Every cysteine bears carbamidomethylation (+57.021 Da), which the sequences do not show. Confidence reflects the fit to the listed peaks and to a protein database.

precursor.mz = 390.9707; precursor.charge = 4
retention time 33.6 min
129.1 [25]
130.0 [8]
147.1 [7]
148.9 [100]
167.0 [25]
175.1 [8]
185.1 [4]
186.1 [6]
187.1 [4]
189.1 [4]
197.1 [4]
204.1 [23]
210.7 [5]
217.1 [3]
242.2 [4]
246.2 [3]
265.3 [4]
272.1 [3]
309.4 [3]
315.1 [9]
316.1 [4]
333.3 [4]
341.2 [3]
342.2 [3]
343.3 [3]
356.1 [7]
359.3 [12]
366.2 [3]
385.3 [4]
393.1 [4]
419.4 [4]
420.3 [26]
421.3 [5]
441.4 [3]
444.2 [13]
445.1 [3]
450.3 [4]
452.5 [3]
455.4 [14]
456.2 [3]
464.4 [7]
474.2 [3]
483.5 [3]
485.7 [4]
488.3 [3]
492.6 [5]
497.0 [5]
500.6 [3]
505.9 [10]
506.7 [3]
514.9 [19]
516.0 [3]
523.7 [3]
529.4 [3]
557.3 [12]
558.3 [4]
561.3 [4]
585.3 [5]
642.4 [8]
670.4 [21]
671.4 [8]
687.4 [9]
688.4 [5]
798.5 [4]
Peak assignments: 147.1 = y(1); 204.1 = y(2); 333.3 = y(3); 420.3 = y(4); 315.1 = b(3); 444.2 = b(4); 557.3 = b(5); 670.4 = b(6); 798.5 = b(7); 514.9 = b(9) 2+; 129.1 = y(1)-H2O; 197.1 = b(2)-NH3; 455.4 = b(8)-H2O 2+; 505.9 = b(9)-H2O 2+; 642.4 = a(6); 421.3 = y(4) M+1; 445.1 = b(4) M+1; 558.3 = b(5) M+1; 671.4 = b(6) M+1
Possible sequences:
1. GRTELLKETISEGK (almost certain)
Molecular formula: C66H117N19O24
Monoisotopic mass: 1559.8519 Da
Share of listed intensity explained: 41%
Bonds covered: 10 of 13
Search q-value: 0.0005
Precursor neutral mass: 1559.854 Da
Order taken from the database: G1-T3, E8-T9

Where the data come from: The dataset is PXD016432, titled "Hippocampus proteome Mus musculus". The sample is from Mus musculus. Enzyme: trypsin. Recorded with HCD fragmentation (instrument: Orbitrap Fusion ETD). Fragment tolerance: 0.5 m/z.